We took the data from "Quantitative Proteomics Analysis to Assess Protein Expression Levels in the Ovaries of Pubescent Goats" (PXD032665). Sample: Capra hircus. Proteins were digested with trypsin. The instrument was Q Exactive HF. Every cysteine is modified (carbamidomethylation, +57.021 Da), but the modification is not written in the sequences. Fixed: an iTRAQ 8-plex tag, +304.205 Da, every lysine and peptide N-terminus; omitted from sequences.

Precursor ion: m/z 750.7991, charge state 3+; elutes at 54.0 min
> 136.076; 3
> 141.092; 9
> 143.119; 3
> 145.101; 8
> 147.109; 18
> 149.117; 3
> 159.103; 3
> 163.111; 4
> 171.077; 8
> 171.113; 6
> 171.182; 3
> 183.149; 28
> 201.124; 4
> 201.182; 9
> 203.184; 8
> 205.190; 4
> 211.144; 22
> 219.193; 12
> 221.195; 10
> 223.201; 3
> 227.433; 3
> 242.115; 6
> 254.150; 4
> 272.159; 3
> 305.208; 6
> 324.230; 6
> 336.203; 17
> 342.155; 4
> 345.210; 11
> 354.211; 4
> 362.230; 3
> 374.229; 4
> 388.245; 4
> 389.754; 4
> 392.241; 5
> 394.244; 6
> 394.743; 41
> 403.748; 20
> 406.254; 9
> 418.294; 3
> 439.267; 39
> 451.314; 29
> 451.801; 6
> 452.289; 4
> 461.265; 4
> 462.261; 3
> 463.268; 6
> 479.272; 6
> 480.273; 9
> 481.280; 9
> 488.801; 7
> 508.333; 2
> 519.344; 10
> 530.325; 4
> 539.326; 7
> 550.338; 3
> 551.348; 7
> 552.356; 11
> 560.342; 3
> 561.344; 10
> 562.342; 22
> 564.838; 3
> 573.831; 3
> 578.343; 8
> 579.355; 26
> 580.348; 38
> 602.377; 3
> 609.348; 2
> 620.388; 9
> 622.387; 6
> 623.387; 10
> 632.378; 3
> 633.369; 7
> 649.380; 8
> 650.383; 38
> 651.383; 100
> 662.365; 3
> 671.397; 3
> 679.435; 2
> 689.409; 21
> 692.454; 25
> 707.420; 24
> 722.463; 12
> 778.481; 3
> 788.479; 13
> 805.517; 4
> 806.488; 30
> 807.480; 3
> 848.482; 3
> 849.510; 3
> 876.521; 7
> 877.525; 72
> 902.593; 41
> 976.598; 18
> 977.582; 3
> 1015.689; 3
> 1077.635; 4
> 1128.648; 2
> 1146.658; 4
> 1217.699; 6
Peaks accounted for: 451.314 (y1), 692.454 (y3), 902.593 (y5), 451.801 (y5²⁺), 1015.689 (y6), 508.333 (y6²⁺), 406.254 (b1), 519.344 (b2), 620.388 (b3), 707.420 (b4), 806.488 (b5), 877.525 (b6), 976.598 (b7), 1077.635 (b8), 562.342 (y2-NH3), 807.480 (y13-NH3²⁺), 602.377 (b3-H2O), 689.409 (b4-H2O), 788.479 (b5-H2O), 1146.658 (b9-H2O), 1217.699 (b10-H2O), 254.150 (int(AVT-H2O)), 272.159 (int(AVT))
Match: TITSVAVTSALPIIQK, 0.99
PTMs: only the fixed ones
Formula: C88[13C]14H180N24[15N]2O29
Monoisotopic mass: 2249.3820 Da
Mass error: -2.9 ppm
Explained intensity: 33%
Bonds covered: 12 of 15
Measured neutral mass: 2249.375 Da
Order not fixed by the main ion series: S9-A10, P12-I13, I14-Q15